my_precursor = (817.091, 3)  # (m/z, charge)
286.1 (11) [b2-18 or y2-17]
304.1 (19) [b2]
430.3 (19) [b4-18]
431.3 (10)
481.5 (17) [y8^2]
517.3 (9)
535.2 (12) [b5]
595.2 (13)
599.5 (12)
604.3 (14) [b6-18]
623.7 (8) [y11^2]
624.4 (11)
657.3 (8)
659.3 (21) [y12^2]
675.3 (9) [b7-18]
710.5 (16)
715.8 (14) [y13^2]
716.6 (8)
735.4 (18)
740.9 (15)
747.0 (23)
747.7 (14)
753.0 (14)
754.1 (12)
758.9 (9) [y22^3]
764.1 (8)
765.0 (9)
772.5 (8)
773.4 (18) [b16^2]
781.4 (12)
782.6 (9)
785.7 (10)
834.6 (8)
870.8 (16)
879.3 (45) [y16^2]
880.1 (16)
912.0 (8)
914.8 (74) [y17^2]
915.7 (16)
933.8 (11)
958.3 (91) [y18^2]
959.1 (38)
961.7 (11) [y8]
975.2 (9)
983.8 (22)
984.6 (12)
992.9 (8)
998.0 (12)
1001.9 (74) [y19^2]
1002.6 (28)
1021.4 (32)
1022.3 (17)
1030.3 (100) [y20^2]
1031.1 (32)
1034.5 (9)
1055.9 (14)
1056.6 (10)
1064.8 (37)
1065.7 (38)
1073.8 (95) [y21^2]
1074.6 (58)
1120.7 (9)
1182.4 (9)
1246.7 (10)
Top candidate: [Formyl]-FQSGSSAQQAIAGLNGFNILNKR (0.80)
Measured neutral mass: 2448.251 Da

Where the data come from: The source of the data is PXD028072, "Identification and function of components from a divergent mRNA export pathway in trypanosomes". The sample was prepared from Trypanosoma cruzi Dm28c. Cleaved with trypsin. For these measurements the instrument was LTQ Orbitrap XL ETD. The fragment scans are low resolution (about ±0.5 m/z).